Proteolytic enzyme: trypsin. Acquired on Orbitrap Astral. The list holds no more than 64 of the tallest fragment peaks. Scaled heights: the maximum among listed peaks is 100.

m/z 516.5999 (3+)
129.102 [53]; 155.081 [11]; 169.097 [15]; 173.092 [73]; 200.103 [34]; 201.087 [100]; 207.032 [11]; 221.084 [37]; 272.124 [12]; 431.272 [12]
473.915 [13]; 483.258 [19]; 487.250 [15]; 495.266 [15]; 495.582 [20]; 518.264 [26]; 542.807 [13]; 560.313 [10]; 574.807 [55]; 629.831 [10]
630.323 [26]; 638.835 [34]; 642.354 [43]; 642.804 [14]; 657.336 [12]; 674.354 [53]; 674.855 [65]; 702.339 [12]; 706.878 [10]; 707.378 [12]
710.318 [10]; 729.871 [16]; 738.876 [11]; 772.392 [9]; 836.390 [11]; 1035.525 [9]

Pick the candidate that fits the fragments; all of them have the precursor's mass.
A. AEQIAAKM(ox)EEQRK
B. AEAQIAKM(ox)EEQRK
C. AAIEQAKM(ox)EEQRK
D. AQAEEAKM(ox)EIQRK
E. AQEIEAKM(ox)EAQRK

Result: B, AEAQIAKM(ox)EEQRK.

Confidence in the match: 99%
Interpreted peaks:
y3 431.27
y4 560.31
y6 836.39
y8 1035.53
y8²⁺ 518.26
y9²⁺ 574.81
y10²⁺ 638.84
y11²⁺ 674.35
y12²⁺ 738.88
b2 201.09
b3 272.12
y1-H2O 129.10
y6-CH4SO 772.39
y9-CH4SO²⁺ 542.81
y10-H2O²⁺ 629.83
y10-NH3²⁺ 630.32
y11-CH4SO²⁺ 642.35
y12-CH4SO²⁺ 706.88
y12-H2O²⁺ 729.87
a2 173.09
p-CH4SO³⁺ 495.27
internal-AQ 200.10
y11²⁺+i 674.86
y12-CH4SO²⁺+i 707.38